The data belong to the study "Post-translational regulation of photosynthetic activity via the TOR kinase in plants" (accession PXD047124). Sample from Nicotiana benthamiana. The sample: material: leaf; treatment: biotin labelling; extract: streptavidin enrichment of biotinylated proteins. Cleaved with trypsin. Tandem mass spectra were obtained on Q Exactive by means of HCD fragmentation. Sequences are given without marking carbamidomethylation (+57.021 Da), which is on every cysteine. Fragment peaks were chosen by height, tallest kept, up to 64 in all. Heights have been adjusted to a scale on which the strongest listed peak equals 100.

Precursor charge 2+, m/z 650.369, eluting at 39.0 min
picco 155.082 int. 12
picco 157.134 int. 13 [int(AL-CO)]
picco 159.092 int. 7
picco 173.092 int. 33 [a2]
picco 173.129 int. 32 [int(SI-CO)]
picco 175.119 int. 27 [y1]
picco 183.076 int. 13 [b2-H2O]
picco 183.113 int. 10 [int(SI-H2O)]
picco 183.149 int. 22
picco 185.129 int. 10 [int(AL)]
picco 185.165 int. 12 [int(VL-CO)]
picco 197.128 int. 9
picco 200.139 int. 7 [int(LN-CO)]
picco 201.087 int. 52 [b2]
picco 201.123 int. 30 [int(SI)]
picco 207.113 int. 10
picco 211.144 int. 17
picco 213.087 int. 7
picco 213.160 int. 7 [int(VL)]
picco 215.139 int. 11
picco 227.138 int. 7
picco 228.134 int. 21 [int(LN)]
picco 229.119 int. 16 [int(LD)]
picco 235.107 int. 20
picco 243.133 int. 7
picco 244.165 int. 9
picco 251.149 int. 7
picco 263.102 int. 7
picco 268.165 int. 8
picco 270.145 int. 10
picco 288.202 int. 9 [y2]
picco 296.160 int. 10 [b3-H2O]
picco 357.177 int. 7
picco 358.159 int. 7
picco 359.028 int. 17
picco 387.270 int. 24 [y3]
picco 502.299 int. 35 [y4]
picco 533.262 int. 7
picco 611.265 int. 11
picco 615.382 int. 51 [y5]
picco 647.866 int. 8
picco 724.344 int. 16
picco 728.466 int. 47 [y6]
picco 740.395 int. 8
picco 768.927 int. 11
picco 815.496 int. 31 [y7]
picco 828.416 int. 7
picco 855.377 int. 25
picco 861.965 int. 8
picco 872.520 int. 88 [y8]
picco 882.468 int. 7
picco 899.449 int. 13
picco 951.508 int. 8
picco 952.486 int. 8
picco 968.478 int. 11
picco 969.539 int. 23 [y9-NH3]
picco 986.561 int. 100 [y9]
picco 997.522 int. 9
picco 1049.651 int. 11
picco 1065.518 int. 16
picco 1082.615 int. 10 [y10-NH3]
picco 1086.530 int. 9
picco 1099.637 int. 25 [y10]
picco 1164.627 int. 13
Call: EALNGSILDVLR, low / EALNGSLLDVLR, low
These differ only by I and L, which have the same mass.
Neutral mass: 1298.723 Da